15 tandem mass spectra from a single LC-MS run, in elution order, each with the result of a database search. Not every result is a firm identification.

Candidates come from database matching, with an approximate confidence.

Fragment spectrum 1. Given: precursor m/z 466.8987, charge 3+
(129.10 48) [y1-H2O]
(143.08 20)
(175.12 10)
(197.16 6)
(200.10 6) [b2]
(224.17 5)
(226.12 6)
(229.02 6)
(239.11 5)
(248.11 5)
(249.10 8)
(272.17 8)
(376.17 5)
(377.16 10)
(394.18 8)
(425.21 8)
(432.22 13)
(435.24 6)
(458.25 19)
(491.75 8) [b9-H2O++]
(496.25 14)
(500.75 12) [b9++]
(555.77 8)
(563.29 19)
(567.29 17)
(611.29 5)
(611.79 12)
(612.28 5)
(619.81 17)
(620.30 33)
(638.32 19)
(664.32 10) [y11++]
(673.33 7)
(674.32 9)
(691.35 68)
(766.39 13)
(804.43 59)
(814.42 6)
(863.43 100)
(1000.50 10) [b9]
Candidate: AQQAC[+57.0215]IEAKHDK, 0.85
Probably co-isolated: KLQQYPR [z=2] - y1 175.12, y2 272.17, y3 435.24, y4 563.29, y5 691.35, y6 804.43

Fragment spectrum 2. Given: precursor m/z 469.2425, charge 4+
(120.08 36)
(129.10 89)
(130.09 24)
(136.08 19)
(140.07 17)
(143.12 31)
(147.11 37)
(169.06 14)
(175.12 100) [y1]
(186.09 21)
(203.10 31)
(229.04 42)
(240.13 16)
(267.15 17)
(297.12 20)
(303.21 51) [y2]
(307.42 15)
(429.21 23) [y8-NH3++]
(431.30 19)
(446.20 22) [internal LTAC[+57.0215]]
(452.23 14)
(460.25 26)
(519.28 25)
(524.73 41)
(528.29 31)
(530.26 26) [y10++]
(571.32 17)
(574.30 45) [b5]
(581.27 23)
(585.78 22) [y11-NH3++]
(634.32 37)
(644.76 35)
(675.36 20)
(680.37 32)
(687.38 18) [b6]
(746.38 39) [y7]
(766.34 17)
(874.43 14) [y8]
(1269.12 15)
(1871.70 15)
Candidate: KLTAC[+57.0215]LQGQQGAEADKR, 0.90

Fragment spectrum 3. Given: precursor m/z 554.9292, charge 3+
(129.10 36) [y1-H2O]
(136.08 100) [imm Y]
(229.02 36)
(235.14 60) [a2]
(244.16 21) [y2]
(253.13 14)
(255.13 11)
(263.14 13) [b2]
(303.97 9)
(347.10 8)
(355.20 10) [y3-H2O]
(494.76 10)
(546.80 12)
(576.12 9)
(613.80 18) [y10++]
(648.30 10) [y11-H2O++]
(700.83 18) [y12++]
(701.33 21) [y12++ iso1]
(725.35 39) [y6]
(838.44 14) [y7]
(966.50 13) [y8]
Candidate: VYSSMEQLSQHEPK, 0.90

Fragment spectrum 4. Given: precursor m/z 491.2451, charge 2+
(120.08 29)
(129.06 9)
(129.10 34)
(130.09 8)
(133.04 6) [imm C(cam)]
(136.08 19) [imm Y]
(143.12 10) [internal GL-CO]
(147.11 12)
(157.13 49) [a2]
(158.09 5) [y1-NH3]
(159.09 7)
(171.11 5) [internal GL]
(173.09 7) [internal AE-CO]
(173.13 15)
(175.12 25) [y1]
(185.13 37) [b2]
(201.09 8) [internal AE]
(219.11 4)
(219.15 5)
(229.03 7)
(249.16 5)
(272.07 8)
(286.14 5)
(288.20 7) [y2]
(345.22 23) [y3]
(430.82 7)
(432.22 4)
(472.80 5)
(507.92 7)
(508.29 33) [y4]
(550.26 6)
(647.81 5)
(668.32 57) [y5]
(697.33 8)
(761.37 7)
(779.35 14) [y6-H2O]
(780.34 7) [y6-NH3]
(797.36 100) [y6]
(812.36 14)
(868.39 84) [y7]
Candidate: LAEC[+57.0215]YGLR, 0.99

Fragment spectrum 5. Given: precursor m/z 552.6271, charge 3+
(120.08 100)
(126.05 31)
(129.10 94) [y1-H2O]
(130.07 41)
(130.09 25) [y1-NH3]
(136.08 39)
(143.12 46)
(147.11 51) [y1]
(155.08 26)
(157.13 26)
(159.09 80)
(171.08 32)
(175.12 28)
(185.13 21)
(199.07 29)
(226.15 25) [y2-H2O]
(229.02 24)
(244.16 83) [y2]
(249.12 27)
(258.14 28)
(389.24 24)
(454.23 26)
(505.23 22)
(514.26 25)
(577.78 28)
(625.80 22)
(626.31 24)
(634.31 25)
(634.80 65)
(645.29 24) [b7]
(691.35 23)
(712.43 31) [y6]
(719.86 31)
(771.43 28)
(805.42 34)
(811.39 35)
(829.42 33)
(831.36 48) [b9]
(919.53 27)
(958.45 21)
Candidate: KNSGSGNADLQNLLPK, 0.90

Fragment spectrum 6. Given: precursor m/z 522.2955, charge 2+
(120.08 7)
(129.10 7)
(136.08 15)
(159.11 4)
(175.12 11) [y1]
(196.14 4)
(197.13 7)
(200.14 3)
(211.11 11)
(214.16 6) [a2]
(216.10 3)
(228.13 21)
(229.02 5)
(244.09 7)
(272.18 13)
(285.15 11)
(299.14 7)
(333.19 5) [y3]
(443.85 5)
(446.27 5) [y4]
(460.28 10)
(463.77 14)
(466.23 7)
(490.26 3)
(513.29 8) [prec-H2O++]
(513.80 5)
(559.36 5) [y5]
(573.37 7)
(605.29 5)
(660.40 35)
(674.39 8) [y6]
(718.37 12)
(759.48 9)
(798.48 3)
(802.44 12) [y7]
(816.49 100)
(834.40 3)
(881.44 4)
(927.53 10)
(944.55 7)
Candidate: QIQDLLASR, 0.90
Probably co-isolated: VQGVSLTALR [z=2] - b2 228.13, b3 285.15, y4 460.28, y5 573.37, y6 660.40, y7 759.48, y8 816.49, y9 944.55

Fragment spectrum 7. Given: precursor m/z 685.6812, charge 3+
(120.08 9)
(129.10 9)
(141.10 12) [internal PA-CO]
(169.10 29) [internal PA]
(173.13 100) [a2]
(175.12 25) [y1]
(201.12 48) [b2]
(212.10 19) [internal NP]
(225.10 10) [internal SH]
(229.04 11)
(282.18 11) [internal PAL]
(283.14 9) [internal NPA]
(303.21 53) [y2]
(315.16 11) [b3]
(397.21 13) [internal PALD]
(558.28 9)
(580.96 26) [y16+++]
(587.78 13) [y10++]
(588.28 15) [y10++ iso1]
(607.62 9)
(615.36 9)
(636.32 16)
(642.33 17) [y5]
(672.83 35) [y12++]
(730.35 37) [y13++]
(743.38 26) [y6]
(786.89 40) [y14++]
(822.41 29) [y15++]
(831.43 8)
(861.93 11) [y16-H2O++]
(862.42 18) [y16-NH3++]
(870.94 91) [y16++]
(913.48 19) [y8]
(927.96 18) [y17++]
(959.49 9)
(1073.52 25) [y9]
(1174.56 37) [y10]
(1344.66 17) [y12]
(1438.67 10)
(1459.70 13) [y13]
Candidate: SLNPALDGLTC[+57.0215]GLTSHDKR, 0.99

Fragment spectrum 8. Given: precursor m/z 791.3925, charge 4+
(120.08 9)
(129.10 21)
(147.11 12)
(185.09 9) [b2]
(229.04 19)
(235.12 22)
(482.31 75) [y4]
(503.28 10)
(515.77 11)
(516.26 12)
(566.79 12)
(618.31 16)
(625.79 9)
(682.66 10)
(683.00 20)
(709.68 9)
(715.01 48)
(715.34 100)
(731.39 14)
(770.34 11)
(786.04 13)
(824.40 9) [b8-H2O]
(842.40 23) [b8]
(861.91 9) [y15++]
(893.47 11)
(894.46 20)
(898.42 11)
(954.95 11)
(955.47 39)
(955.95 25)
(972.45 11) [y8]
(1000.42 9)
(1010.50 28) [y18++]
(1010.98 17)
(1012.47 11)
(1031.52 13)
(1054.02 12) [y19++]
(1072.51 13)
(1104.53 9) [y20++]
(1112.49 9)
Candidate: SPVKPMDSITSPSIAELHNSVTNC[+57.0215]DPPLR, 0.90

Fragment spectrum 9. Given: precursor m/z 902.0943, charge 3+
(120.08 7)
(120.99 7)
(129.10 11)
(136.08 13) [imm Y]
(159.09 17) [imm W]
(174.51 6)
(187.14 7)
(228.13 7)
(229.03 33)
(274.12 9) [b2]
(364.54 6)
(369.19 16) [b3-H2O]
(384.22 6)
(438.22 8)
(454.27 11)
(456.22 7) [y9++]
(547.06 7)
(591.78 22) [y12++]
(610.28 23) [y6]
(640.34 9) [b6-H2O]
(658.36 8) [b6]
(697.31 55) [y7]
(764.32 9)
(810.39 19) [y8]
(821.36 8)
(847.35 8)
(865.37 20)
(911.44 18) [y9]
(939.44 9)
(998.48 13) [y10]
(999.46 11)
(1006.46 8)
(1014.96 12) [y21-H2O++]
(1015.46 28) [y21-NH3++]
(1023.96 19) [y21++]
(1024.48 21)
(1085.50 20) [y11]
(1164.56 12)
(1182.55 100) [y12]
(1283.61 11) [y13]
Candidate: WSLASLPSSGYGTNTPSSTLSSSSSSR, 0.90

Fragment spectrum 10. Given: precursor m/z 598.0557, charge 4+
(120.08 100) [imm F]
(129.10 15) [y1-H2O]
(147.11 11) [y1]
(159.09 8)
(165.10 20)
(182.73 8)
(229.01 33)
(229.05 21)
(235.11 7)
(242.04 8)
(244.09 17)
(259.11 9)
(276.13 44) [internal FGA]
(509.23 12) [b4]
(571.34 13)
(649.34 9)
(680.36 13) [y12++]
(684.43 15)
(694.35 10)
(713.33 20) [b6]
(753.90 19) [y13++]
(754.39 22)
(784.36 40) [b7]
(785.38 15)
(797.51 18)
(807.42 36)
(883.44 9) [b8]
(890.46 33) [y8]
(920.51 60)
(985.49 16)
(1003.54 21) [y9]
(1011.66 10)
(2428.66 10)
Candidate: IHEEFGAVFDQLIAEQTGEKK, 0.90

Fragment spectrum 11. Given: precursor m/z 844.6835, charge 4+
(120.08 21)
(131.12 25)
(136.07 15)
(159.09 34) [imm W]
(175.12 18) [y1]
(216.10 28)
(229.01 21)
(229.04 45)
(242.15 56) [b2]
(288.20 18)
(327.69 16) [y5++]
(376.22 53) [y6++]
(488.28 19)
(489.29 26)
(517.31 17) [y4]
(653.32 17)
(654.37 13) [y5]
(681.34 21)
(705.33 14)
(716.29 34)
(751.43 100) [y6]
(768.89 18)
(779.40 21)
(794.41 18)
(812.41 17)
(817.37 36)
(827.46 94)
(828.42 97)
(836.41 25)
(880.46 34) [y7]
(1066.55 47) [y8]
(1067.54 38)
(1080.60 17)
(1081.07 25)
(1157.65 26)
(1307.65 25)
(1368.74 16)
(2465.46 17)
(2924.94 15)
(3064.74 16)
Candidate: LQSQM[+15.9949]SGQQLVEQSHVVLSTLWEPHITQR, 0.90

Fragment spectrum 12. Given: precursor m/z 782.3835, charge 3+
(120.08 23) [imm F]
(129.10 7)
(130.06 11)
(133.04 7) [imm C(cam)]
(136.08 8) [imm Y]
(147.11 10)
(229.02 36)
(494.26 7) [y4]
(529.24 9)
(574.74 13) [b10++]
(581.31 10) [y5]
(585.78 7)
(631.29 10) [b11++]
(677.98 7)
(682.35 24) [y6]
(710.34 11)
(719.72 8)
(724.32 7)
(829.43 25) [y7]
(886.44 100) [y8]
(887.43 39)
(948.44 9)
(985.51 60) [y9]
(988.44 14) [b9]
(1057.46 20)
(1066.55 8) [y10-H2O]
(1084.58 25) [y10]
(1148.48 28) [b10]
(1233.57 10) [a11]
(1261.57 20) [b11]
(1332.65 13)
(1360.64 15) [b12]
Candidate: SSTGRPDWTC[+57.0215]IVVGFTSGYVR, 0.90

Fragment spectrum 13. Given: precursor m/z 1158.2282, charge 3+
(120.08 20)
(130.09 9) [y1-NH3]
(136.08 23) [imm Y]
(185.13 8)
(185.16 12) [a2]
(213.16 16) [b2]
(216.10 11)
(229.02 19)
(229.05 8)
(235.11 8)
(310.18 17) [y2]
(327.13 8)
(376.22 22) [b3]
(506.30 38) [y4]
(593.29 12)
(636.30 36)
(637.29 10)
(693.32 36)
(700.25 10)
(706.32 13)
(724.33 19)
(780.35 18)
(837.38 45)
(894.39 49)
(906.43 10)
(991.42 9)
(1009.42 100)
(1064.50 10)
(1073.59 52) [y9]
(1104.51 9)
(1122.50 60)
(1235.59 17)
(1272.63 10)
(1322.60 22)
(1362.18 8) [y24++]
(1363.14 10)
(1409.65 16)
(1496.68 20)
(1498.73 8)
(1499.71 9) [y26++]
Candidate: LVYVC[+57.0215]DPVLGDKWDGEGSM[+15.9949]YVPEDLLPVYK, 0.60
Probably co-isolated: LAYSSAMLSSAESSLDFSQSSSLLNGGSGPGGDYK [z=3] - b2 185.13, b6 593.29, y6 636.30, y7 693.32, b7 724.33, y8 780.35, y10 894.39

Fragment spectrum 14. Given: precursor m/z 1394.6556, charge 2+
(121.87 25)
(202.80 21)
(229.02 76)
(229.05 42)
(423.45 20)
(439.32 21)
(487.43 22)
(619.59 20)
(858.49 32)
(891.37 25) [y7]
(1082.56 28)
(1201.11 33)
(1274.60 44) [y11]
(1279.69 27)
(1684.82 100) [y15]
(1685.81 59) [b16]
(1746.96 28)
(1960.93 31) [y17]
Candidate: IC[+57.0215]DPGLTAFEPEALGNLVEGMDFHR, 0.60

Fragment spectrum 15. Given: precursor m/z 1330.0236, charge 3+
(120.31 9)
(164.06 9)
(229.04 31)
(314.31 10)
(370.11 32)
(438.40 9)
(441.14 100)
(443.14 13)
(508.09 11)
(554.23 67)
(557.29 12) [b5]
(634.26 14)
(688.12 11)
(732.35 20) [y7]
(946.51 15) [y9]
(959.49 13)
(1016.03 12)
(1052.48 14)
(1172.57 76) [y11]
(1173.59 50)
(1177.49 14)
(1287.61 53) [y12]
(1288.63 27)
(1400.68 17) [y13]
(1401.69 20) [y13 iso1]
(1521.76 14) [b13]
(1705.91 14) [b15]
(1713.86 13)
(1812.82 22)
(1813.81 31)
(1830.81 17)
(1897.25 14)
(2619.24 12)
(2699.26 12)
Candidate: ILSNEPWELENPVLAQTLVEALQLDPETLANETAAR, 0.60

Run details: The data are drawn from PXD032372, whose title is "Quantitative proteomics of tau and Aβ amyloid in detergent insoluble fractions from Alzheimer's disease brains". The sample was prepared from Homo sapiens. Experimental condition: material: frontal cortex; clinical group: Alzheimer's disease. Digestion was done with trypsin. Recorded with HCD fragmentation (instrument: Orbitrap Eclipse).